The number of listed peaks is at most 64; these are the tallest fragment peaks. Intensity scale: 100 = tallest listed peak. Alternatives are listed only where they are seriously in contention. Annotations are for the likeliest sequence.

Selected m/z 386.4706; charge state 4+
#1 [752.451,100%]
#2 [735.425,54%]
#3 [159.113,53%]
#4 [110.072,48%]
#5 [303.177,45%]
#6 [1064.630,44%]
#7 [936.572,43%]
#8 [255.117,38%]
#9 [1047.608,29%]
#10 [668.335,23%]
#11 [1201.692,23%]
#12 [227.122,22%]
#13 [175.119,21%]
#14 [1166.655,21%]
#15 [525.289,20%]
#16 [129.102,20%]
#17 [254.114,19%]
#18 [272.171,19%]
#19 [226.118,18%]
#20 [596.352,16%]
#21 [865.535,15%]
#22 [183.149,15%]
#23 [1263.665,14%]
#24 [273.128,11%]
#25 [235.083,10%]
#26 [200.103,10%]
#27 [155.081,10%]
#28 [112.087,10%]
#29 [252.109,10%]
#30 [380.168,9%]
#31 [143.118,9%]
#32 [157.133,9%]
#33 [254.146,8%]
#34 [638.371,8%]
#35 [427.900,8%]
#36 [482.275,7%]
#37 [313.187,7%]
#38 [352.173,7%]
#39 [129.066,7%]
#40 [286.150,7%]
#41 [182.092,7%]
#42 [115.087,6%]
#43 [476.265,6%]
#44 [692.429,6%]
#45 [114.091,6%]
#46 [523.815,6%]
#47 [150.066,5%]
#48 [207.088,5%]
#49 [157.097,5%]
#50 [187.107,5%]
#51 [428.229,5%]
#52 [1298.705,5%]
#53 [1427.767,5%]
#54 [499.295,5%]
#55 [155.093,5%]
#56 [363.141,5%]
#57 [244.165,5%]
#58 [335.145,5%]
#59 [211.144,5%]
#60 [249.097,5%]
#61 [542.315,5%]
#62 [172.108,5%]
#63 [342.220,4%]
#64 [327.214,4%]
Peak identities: imm. H at 110.07 | imm. R-17 at 112.09 | GA internal at 129.07 | a2 at 129.10 | b2 at 157.10 | QA-28 internal at 172.11 | y1 at 175.12 | LP-28 internal at 183.15 | QA internal at 200.10 | LP internal at 211.14 | NH internal at 252.11 | y2 at 272.17 | QAL internal at 313.19 | NHQ internal at 380.17 | y4-17 at 525.29 | y4 at 542.32 | y5-17 at 638.37 | y6-17 at 735.43 | y6 at 752.45 | y7 at 865.54 | y8 at 936.57 | y9-17 at 1047.61 | y9 at 1064.63 | y10 at 1201.69 | y11-17 at 1298.71
Peptide call: VGANHQALPINRPR - near certain
Precursor mass error: -0.4 ppm
Share of listed intensity explained: 54%
Protein match: Catalase (katA, A0A0B6AMC9)
Position in protein: 347-360
Organism: Priestia megaterium

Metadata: Species of origin: Priestia megaterium NBRC 15308 = ATCC 14581. Sample details: strain: NBRC 15308 (ATCC 14581). Peptides were produced with trypsin as the protease. Spectra from Q Exactive.